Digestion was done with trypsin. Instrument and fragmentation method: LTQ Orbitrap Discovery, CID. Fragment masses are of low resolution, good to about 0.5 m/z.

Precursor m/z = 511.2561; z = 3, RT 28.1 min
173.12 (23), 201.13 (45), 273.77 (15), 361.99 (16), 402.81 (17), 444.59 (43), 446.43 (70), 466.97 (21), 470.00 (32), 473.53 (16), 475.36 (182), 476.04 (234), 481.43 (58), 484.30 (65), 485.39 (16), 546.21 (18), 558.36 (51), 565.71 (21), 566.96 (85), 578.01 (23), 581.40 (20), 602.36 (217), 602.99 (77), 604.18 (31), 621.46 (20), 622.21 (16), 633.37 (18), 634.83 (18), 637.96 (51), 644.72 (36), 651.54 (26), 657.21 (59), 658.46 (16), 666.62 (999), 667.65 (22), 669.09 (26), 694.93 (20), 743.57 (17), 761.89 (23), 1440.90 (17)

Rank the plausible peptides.
AEGAAQLSEERAGSR, probability 99%

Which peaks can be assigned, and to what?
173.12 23 a_2
201.13 45 b_2
273.77 15 ?
361.99 16 ?
402.81 17 ?
444.59 43 y_13^3
446.43 70 y_8^2
466.97 21 ?
470.00 32 ?
473.53 16 ?
475.36 182 ?
476.04 234 ?
481.43 58 ?
484.30 65 ?
485.39 16 ?
546.21 18 ?
558.36 51 ?
565.71 21 ?
566.96 85 y_10^2
578.01 23 ?
581.40 20 ?
602.36 217 y_11^2
602.99 77 ?
604.18 31 ?
621.46 20 ?
622.21 16 ?
633.37 18 ?
634.83 18 ?
637.96 51 y_12^2
644.72 36 ?
651.54 26 ?
657.21 59 ?
658.46 16 ?
666.62 999 y_13^2
667.65 22 ?
669.09 26 ?
694.93 20 ?
743.57 17 ?
761.89 23 ?
1440.90 17 ?

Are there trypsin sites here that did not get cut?
Cleavage did not occur after R11; the total is 1.

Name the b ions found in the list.
b2.

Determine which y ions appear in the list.
y8, y10, y11, y12 and y13.

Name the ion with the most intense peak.
m/z 666.62 represents y_13^2, namely the last 13 residues (GAAQLSEERAGSR), charge 2+.